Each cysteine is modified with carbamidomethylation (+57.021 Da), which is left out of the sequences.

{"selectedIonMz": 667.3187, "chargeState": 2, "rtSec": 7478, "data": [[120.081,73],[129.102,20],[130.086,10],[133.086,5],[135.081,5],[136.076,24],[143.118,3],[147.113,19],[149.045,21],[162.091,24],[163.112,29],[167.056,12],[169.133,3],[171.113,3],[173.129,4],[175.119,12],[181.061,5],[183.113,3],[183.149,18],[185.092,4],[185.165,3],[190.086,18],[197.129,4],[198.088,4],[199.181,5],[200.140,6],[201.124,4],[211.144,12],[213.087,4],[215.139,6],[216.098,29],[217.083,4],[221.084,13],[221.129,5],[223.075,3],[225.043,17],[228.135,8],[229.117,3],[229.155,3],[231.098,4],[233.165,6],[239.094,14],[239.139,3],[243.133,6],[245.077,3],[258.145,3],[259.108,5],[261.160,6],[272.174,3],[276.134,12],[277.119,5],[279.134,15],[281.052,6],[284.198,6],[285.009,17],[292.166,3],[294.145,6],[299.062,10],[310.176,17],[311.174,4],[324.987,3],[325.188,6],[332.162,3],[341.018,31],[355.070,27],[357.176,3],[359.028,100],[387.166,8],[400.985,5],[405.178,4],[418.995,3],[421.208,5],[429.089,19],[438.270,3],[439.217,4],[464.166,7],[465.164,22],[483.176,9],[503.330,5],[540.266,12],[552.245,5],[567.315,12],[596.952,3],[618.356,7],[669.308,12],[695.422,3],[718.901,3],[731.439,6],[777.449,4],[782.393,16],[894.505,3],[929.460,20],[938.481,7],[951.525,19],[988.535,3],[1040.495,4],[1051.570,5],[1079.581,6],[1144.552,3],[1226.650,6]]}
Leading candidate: (+42.01)-FSQFLETEYK - 0.90
Molecular formula: C63H88N12O20
Precursor error: -0.7 ppm
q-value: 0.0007
Measured neutral mass: 1332.623 Da
Residues the ladder does not order: none
Fragment assignments: 120.081 imm. F | 162.091 a1 | 136.076 imm. Y | 929.460 y7 | 129.102 y1-H2O | 147.113 y1 | 190.086 b1 | 310.176 y2 | 782.393 y6 | 669.308 y5 | 540.266 y4 | 130.086 y1-NH3 | 387.166 b3-H2O | 277.119 b2 | 421.208 y3-H2O | 259.108 b2-H2O | 552.245 b4 | 1040.495 y8-NH3 | 405.178 b3 | 439.217 y3 | 1144.552 y9 | 292.166 y2-H2O

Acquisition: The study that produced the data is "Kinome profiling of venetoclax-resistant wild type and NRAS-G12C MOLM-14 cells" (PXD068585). Taxonomy: Homo sapiens. Sample details: strain: MOLM-14; material: cells; genotype: NRAS G12C; extract: multiplexed kinase inhibitor bead enrichment. Proteolysis was carried out with trypsin. Fragmentation: HCD; instrument: Q Exactive HF.